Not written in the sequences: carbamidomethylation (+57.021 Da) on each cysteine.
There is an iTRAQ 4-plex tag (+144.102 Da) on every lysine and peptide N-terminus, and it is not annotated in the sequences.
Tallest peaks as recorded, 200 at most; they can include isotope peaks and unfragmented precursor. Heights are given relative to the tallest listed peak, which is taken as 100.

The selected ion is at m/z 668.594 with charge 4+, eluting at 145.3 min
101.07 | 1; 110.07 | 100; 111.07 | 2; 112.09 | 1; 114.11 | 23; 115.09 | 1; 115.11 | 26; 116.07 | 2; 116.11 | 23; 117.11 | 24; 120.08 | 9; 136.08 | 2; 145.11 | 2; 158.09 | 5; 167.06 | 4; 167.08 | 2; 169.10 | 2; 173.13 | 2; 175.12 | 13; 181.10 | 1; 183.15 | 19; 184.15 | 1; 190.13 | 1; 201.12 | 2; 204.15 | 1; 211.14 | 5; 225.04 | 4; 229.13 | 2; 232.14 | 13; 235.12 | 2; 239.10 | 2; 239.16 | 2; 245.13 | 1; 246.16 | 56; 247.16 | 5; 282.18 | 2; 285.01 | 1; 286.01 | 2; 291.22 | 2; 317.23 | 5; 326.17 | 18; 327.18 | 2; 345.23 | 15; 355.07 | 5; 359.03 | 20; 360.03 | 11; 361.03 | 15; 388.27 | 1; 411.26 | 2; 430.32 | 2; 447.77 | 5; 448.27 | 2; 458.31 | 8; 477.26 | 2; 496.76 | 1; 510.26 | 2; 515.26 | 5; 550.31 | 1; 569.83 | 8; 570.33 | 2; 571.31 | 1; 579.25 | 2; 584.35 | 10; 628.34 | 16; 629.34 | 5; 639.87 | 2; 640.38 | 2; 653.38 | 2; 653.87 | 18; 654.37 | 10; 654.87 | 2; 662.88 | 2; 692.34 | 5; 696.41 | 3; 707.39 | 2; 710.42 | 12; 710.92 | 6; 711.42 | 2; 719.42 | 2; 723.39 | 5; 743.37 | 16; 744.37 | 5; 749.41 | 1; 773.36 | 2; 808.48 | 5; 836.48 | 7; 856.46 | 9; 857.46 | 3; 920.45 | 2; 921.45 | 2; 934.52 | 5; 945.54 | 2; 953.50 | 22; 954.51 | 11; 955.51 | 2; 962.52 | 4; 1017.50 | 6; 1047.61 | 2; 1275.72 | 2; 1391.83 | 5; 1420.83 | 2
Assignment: SIIGS[Phospho]PGRPFPALHPLDIM[Oxidation]ADAR
ID confidence: near certain
Modified residues: phosphorylation on S5 and oxidation on M19
Calculated mass: 2670.3475 Da
Cleavages seen: 11 of 22
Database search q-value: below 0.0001
Protein: Nuclear receptor corepressor 2 (Ncor2, Q9WU42)
Stretches of unproven order: G4-R8, P9-H14, L16-D17, M19-A20
Peak identities:
175.12,y_1
246.16,y_2
181.10,y_3++
579.25,y_5
692.34,y_6
920.45,y_8
1017.50,y_9
232.14,b_1
345.23,b_2
458.31,b_3
496.76,b_8++
158.09,y_1-NH3
229.13,y_2-NH3
515.26,y_5-CH4SO
628.34,y_6-CH4SO
743.37,y_7-CH4SO
856.46,y_8-CH4SO
953.50,y_9-CH4SO
584.35,b_5-H3PO4
447.77,b_8-H3PO4++
569.83,b_10-H3PO4++
653.87,b_12-H3PO4++
710.42,b_13-H3PO4++
204.15,a_1
317.23,a_2
430.32,a_3
169.10,internal-PA
183.15,internal-PL-CO
211.14,internal-PL
235.12,internal-HP
245.13,internal-PF
282.18,internal-PAL
326.17,internal-PLD
110.07,imm H
112.09,imm R-NH3
120.08,imm F
145.11,intact tag
114.11,reporter ion
115.11,reporter ion
116.11,reporter ion
117.11,reporter ion
111.07,imm H M+1
184.15,internal-PL-CO M+1
247.16,y_2 M+1
327.18,internal-PLD M+1
448.27,b_8-H3PO4++ M+1
570.33,b_10-H3PO4++ M+1
629.34,y_6-CH4SO M+1
654.37,b_12-H3PO4++ M+1
654.87,b_12-H3PO4++ M+2
710.92,b_13-H3PO4++ M+1
711.42,b_13-H3PO4++ M+2
744.37,y_7-CH4SO M+1
857.46,y_8-CH4SO M+1
921.45,y_8 M+1
954.51,y_9-CH4SO M+1
955.51,y_9-CH4SO M+2

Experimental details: Sample source (organism): Mus musculus. Sample conditions: material: primary astrocytes; extract: singly phosphorylated peptides; fraction: 2. The peptides result from digestion with trypsin. The instrument used was Q Exactive.